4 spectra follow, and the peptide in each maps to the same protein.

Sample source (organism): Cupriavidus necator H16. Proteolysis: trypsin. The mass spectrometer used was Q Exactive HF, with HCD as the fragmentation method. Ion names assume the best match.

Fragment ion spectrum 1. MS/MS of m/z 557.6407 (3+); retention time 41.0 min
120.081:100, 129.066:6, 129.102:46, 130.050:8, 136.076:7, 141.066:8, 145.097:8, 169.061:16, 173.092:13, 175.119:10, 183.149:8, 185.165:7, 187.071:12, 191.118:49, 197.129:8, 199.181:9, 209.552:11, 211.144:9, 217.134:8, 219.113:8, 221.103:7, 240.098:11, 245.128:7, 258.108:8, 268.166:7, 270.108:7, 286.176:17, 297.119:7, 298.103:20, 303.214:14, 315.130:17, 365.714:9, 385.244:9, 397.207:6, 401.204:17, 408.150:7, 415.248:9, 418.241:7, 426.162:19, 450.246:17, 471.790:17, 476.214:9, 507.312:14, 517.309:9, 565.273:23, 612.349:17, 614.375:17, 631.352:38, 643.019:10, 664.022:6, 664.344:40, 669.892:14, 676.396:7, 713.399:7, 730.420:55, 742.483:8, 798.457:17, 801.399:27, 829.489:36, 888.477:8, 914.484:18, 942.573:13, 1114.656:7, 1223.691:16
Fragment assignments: 129.10 is y1-H2O, 169.06 is b2-H2O, 187.07 is b2, 268.17 is int(ITA-H2O), 286.18 is int(ITA), 297.12 is int(GEQ-H2O), 298.10 is b3-H2O, 303.21 is y2, 315.13 is int(GEQ), 365.71 is y6^2, 385.24 is int(TALV), 415.25 is y7^2, 418.24 is y3, 426.16 is b4-H2O, 471.79 is y8^2, 507.31 is y9^2, 517.31 is y4, 614.38 is y11^2, 631.35 is y5, 669.89 is y12-NH3^2, 713.40 is y6-NH3, 730.42 is y6, 829.49 is y7, 942.57 is y8, 1114.66 is y10
Plausible peptides:
1) EGEQITALVVNVDRK (prob. 99%)
Likely interfering peptide: AFQM(+15.99)HPFKPLVLHVDFQR, charge 4, m/z 557.30; its peaks: 175.12 is y1, 219.11 is b2, 450.25 is y3, 565.27 is y4, 664.34 is y5, 801.40 is y6, 914.48 is y7, 1223.69 is y10

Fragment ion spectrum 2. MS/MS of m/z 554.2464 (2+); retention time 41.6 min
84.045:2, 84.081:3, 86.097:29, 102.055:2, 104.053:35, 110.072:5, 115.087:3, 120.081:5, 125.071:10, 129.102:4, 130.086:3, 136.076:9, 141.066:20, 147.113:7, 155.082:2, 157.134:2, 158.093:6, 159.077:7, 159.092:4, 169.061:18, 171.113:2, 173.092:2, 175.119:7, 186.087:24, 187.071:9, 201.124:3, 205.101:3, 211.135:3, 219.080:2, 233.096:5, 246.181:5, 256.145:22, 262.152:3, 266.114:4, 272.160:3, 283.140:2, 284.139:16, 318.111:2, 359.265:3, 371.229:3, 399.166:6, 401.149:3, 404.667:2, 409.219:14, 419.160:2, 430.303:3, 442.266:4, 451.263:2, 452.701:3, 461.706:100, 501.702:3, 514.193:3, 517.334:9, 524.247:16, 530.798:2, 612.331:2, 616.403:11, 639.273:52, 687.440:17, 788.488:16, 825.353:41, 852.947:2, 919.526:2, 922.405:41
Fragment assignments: 120.08 is imm. F, 158.09 is a2, 159.09 is imm. W, 169.06 is b2-NH3, 175.12 is y1, 186.09 is b2, 256.15 is int(PW-CO), 262.15 is y2, 266.11 is b3-NH3, 283.14 is b3, 284.14 is int(PW), 399.17 is int(PWD), 404.67 is y6-NH3^2, 409.22 is y3, 452.70 is y7-H2O^2, 461.71 is y7^2, 514.19 is int(PWDD), 524.25 is y4, 639.27 is y5, 825.35 is y6, 922.41 is y7
Plausible peptides:
1) ANPWDDFSR (prob. 99%)

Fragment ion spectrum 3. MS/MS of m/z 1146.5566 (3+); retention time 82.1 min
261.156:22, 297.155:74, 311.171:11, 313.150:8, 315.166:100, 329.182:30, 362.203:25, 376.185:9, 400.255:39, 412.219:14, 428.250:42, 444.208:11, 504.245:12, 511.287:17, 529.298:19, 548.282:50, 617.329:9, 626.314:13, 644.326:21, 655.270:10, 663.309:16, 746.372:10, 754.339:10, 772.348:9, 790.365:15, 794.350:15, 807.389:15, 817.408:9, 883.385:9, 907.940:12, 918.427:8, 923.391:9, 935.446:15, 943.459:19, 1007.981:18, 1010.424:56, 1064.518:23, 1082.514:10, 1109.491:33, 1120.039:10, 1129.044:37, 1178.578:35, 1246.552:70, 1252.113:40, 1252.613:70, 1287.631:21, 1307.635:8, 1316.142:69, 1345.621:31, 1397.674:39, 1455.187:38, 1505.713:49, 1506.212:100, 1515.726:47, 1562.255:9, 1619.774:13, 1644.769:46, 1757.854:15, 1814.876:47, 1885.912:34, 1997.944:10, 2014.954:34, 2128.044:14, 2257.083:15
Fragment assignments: 261.16 is y2, 297.16 is b3-H2O, 311.17 is int(TNL-H2O), 315.17 is b3, 329.18 is int(TNL), 362.20 is y3, 376.19 is int(FVE), 400.26 is a4, 428.25 is b4, 444.21 is int(NLTD), 511.29 is b5-H2O, 529.30 is b5, 548.28 is y4, 626.31 is b6-H2O, 644.33 is b6, 663.31 is y5, 790.37 is b7-NH3, 794.35 is y6, 807.39 is b7, 907.94 is y16^2, 918.43 is b9-NH3, 923.39 is y7, 935.45 is b9, 943.46 is y17^2, 1007.98 is y18^2, 1010.42 is y8, 1064.52 is y19^2, 1082.51 is b10, 1109.49 is y9, 1120.04 is y20-H2O^2, 1129.04 is y20^2, 1178.58 is y21^2, 1246.55 is y10, 1252.11 is y22^2, 1252.61 is y22^2 isotope, 1287.63 is y23^2, 1307.64 is y24-NH3^2, 1316.14 is y24^2, 1345.62 is y11, 1397.67 is y25^2, 1455.19 is y26^2, 1505.71 is y27^2, 1506.21 is y27^2 isotope, 1515.73 is y13, 1562.26 is y28^2, 1644.77 is y14, 1757.85 is y15, 1814.88 is y16, 1885.91 is y17, 1997.94 is y18-NH3, 2014.95 is y18, 2128.04 is y19, 2257.08 is y20
Plausible peptides:
1) VTNLTDYGAFVEIEAGIEGLVHVSEMDWTNK (prob. 99%)

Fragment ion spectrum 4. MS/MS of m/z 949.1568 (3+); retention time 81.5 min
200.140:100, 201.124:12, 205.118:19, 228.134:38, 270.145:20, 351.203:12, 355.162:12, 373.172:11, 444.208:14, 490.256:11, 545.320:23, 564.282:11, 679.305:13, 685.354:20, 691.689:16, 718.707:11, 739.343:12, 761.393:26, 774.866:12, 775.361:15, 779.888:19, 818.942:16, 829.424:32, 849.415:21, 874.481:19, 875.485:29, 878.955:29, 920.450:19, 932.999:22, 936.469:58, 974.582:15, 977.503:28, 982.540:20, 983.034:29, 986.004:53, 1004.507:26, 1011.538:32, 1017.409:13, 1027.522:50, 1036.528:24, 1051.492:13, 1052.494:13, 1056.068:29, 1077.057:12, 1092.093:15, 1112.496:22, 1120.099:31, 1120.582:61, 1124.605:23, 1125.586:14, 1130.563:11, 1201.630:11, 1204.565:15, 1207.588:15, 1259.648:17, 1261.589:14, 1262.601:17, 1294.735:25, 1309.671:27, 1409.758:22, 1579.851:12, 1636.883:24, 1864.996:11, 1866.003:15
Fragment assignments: 200.14 is a2, 228.13 is b2, 444.21 is b4, 545.32 is y4, 761.39 is y6, 818.94 is y15^2, 874.48 is y7, 875.49 is y16^2, 933.00 is y17^2, 982.54 is y18^2, 983.03 is y18^2 isotope, 1011.54 is y8, 1056.07 is y19^2, 1120.10 is y21^2, 1201.63 is y22^2, 1294.74 is y11, 1309.67 is y24^2, 1409.76 is y12, 1579.85 is y14, 1636.88 is y15, 1865.00 is y17, 1866.00 is y17 isotope
Plausible peptides:
1) NITDYGAFVDLGGIDGLLHITDLAWR (prob. 99%)

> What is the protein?
30S ribosomal protein S1 (rpsA, Q0KDH6).

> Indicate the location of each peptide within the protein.
NITDYGAFVDLGGIDGLLHITDLAWR (206-231), VTNLTDYGAFVEIEAGIEGLVHVSEMDWTNK (289-319), ANPWDDFSR (356-364), EGEQITALVVNVDRK (502-516).

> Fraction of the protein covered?
Sequence coverage is 14% (81 of 564 residues).